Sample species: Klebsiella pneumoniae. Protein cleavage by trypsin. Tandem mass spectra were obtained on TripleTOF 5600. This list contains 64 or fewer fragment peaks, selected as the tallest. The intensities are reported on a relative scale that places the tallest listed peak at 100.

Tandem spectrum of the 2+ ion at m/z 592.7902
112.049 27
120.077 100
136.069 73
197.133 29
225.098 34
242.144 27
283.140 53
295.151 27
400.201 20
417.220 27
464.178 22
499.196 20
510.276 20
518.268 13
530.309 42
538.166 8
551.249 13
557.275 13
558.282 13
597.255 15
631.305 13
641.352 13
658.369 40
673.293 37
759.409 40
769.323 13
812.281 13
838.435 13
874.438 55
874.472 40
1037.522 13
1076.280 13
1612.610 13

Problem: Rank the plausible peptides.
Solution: FYDTQIQNR
Posterior probability: 99%

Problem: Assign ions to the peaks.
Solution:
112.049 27 unknown
120.077 100 unknown
136.069 73 unknown
197.133 29 unknown
225.098 34 unknown
242.144 27 unknown
283.140 53 a2
295.151 27 unknown
400.201 20 y3-NH3
417.220 27 y3
464.178 22 unknown
499.196 20 unknown
510.276 20 unknown
518.268 13 unknown
530.309 42 y4
538.166 8 unknown
551.249 13 unknown
557.275 13 unknown
558.282 13 unknown
597.255 15 unknown
631.305 13 unknown
641.352 13 unknown
658.369 40 y5
673.293 37 unknown
759.409 40 y6
769.323 13 unknown
812.281 13 unknown
838.435 13 unknown
874.438 55 y7
874.472 40 unknown
1037.522 13 y8
1076.280 13 unknown
1612.610 13 unknown

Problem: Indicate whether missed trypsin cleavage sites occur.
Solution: No site was missed.